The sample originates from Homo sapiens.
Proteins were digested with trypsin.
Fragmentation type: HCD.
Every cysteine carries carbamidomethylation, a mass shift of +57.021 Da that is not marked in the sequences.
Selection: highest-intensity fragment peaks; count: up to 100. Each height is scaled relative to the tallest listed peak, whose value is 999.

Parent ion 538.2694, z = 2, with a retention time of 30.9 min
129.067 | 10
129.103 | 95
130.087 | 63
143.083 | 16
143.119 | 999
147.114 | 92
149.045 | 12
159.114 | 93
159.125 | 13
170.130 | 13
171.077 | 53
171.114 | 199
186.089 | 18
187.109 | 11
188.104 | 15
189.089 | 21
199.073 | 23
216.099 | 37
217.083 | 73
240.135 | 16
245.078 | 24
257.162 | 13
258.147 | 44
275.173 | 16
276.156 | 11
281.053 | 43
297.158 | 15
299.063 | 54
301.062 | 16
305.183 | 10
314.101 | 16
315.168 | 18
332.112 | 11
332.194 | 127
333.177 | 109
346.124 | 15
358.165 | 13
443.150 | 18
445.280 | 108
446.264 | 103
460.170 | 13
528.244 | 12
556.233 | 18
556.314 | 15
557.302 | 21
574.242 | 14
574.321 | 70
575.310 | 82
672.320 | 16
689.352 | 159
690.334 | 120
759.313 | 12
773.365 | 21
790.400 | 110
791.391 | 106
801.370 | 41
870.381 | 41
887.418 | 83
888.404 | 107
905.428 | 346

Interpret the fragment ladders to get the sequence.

Converting the precursor at m/z 538.2694 (2+) to neutral mass gives 1074.524 Da.

y series, C-terminal residue first, counted from water plus a proton (19.018):
y1 147.114: +128.096 = K
y2 275.173: +128.059 = Q
y3 332.194: +57.021 = G
y4 445.280: +113.086 = L/I
y5 574.321: +129.041 = E
y6 689.352: +115.031 = D
y7 790.400: +101.048 = T
y8 905.428: +115.028 = maybe D
From the last y ion up to MH+: 170.10 = possibly A + V, or G + L/I (order not shown)

The b-ion series, read from the N-terminus, with a start of 1.007 (one proton):
b2 171.114: +170.107 = possibly A + V, or G + L/I (order not shown)
b ion 801.370: +630.256 = a stretch that the mass alone does not identify
What is left from the last b ion to MH+ less water: 256.15 = possibly K + Q (order not shown)

From these steps alone: <gap 170.107><gap 115.028>TDELGQK. L = Leu or Ile.

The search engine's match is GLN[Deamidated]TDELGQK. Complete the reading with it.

The gap of 170.107 is GL, calculated 170.106.
The gap of 115.028 is N[Deamidated], calculated 115.027.
The whole peptide comes to 1074.519 Da, against 1074.524 measured.

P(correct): 98%
Peaks accounted for:
143.119 a2
905.428 y8
171.114 b2
689.352 y6
332.194 y3
790.400 y7
445.280 y4
888.404 y8-NH3
129.103 y1-H2O
147.114 y1
887.418 y8-H2O
217.083 internal N[Deamidated]T
574.321 y5
130.087 y1-NH3
258.147 a3
801.370 b8
245.078 internal DE
199.073 internal N[Deamidated]T-H2O
189.089 internal N[Deamidated]T-CO
773.365 y7-NH3
557.302 y5-NH3
315.168 y3-NH3
186.089 internal GQ
314.101 internal N[Deamidated]TD-H2O
275.173 y2
672.320 y6-NH3
556.314 y5-H2O
346.124 internal TDE
358.165 internal DEL
257.162 y2-H2O
332.112 internal N[Deamidated]TD